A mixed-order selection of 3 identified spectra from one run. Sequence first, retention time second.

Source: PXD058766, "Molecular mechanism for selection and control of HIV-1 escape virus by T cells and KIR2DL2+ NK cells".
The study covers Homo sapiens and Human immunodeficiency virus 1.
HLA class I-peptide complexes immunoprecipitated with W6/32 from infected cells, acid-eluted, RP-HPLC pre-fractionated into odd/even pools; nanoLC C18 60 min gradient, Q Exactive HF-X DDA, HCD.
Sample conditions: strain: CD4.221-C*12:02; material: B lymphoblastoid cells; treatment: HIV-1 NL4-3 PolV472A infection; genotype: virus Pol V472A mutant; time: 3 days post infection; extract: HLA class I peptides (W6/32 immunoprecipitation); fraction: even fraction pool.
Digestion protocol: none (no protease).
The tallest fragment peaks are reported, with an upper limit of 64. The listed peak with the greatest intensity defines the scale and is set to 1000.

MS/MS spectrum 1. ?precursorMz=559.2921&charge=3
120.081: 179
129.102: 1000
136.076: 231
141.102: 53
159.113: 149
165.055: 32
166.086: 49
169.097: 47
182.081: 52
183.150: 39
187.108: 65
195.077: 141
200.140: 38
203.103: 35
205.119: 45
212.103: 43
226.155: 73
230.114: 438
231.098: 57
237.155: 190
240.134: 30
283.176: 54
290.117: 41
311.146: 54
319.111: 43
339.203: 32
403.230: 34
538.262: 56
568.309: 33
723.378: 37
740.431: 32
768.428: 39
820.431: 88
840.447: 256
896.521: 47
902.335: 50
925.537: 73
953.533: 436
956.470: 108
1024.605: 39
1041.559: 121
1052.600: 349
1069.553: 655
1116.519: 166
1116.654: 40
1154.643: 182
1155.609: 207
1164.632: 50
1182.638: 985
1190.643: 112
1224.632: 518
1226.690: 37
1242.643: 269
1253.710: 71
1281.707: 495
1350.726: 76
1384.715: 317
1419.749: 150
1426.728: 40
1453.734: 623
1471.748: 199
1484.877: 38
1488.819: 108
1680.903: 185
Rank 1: TQPLQHHNLLVCSVS [99%]
What each peak is: 187.108 (y(2)-H2O); 205.119 (y(2)); 212.103 (b(2)-H2O); 230.114 (b(2)); 290.117 (int. VCS); 339.203 (int. QPL); 568.309 (b(5)); 956.470 (b(8)); 1041.559 (a(9)); 1069.553 (b(9)); 1154.643 (a(10)); 1164.632 (b(10)-H2O); 1182.638 (b(10)); 1253.710 (a(11)); 1281.707 (b(11)); 1384.715 (b(12)); 1453.734 (b(13)-H2O); 1471.748 (b(13))
Eluted at 47.0 min

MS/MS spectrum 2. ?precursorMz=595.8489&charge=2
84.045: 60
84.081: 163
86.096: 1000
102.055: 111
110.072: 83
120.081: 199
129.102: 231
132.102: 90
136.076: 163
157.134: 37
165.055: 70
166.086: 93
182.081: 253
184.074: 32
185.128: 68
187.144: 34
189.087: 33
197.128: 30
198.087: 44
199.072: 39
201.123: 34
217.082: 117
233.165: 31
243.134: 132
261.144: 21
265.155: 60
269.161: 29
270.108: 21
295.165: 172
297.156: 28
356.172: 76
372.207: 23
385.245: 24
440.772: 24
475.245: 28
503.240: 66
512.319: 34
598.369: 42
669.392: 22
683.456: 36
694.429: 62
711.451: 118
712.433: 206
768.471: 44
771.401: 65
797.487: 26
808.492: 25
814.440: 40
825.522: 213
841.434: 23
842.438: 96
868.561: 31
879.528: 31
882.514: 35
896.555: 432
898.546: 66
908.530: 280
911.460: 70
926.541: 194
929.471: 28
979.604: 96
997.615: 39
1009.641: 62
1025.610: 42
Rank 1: TIRNILGGTVF [98%]
What each peak is: 86.096 (imm L/I); 120.081 (imm F); 166.086 (y(1)); 187.144 (a(2)); 197.128 (b(2)-H2O); 265.155 (y(2)); 598.369 (b(5)); 683.456 (a(6)); 694.429 (b(6)-NH3); 711.451 (b(6)); 768.471 (b(7)); 898.546 (a(9)); 908.530 (b(9)-H2O); 926.541 (b(9)); 997.615 (a(10)); 1025.610 (b(10))
Eluted at 66.1 min

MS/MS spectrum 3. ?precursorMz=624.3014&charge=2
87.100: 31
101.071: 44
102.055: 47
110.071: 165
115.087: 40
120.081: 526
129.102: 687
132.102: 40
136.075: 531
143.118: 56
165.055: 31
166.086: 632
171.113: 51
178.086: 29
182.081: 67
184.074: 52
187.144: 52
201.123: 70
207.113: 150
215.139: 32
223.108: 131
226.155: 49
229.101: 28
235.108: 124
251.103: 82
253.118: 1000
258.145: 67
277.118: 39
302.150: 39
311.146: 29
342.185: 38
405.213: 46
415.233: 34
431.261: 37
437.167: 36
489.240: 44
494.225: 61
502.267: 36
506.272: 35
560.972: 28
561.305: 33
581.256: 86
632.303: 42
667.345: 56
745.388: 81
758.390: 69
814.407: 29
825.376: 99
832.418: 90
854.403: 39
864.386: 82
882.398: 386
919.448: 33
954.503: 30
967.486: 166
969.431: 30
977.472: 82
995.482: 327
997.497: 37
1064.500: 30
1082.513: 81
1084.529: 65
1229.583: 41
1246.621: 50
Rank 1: YSKDSPFGLSF [99%]
What each peak is: 120.081 (imm F); 136.075 (imm Y); 143.118 (int. GL-CO); 166.086 (y(1)); 171.113 (int. GL); 201.123 (int. LS); 223.108 (a(2)); 235.108 (y(2)-H2O); 251.103 (b(2)); 253.118 (y(2)); 258.145 (int. GLS); 302.150 (int. PFG); 405.213 (y(4)-H2O); 415.233 (int. PFGL); 489.240 (b(9)-H2O²⁺); 494.225 (b(4)); 502.267 (int. PFGLS); 581.256 (b(5)); 667.345 (y(6)); 825.376 (b(7)); 854.403 (a(8)); 864.386 (b(8)-H2O); 882.398 (b(8)); 967.486 (a(9)); 977.472 (b(9)-H2O); 995.482 (b(9)); 997.497 (y(9)); 1064.500 (b(10)-H2O); 1082.513 (b(10)); 1084.529 (y(10))
Eluted at 67.6 min